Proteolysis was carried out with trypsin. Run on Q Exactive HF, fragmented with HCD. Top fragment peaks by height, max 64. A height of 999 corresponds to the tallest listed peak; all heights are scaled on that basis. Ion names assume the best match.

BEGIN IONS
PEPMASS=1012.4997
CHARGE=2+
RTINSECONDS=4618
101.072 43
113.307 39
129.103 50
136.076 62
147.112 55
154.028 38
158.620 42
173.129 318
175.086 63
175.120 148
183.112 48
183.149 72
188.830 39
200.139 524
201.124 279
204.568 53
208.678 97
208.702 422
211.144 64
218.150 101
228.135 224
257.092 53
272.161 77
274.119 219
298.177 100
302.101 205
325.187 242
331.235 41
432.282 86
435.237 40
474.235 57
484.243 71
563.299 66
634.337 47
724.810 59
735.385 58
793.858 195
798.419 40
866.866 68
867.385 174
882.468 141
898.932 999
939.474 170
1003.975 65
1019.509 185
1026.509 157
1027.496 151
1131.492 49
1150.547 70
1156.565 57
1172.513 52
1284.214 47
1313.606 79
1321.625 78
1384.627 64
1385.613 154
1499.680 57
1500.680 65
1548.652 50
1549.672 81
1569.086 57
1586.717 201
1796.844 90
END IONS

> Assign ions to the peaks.
ion	m/z
y1	147.11
y2	218.15
y3	331.24
y4	432.28
y8	882.47
y9	1019.51
y10	1150.55
y11	1313.61
y13	1499.68
y14	1586.72
y14^2	793.86
y16	1796.84
y16^2	898.93
b2	228.14
b3	325.19
y1-H2O	129.10
y2-NH3	201.12
a2	200.14
precursor-NH3^2	1003.98
internal LP-CO	183.15
internal LP	211.14
internal PIS	298.18
internal PISGE	484.24
Y immonium	136.08
y13+i	1500.68

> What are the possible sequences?
NLPISGEYMHSEAYTLAK
Chance of being right: 90%

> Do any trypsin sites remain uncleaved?
None were missed.